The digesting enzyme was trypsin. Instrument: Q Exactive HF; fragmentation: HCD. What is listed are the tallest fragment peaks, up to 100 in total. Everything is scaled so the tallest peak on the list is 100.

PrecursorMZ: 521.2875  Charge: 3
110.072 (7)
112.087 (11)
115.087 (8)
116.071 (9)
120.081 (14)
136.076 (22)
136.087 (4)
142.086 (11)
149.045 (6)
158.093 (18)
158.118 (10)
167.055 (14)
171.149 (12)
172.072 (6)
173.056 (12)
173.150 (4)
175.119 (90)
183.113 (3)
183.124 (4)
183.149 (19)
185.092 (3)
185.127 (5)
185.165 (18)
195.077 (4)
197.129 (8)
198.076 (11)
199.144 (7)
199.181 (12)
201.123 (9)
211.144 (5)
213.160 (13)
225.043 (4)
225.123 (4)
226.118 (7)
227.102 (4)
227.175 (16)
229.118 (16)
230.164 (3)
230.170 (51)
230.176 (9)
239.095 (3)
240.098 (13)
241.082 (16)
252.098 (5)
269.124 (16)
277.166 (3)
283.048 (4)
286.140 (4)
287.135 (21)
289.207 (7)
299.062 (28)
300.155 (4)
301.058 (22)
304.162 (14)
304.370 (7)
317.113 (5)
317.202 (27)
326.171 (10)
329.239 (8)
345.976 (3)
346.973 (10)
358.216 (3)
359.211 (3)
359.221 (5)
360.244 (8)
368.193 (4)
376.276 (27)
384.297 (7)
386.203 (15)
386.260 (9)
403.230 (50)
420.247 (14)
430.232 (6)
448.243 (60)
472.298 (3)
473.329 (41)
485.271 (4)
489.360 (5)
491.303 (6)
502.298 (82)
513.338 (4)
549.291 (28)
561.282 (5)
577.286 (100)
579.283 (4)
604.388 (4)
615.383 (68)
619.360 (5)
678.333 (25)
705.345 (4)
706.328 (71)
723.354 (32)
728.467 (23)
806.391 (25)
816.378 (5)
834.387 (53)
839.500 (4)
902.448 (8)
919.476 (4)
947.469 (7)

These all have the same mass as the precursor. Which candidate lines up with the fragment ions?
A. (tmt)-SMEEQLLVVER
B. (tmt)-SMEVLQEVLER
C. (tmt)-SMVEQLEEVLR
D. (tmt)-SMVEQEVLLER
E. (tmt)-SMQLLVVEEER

A, namely (tmt)-SMEEQLLVVER. A count of matched b and y ions gives 12 for A, 5 for B, 3 for C, 4 for D and 4 for E.

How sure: firm, 99%
Matched peaks: 112.087 imm(R-NH3), 158.093 y1-NH3, 171.149 int(VV-CO), 175.119 y1, 185.165 int(LV-CO), 199.144 int(VV), 199.181 int(LL-CO), 201.123 int(VE-CO), 213.160 int(LV), 227.175 int(LL), 229.118 int(VE), 230.170 cleaved tag, 287.135 y2-NH3, 289.207 a1, 304.162 y2, 317.202 b1, 386.203 y3-NH3, 403.230 y3, 420.247 a2, 430.232 b2-H2O, 448.243 b2, 485.271 y4-NH3, 502.298 y4, 549.291 a3, 577.286 b3, 615.383 y5, 678.333 a4, 706.328 b4, 728.467 y6, 806.391 a5, 816.378 b5-H2O, 834.387 b5, 839.500 y7-NH3, 919.476 a6, 947.469 b6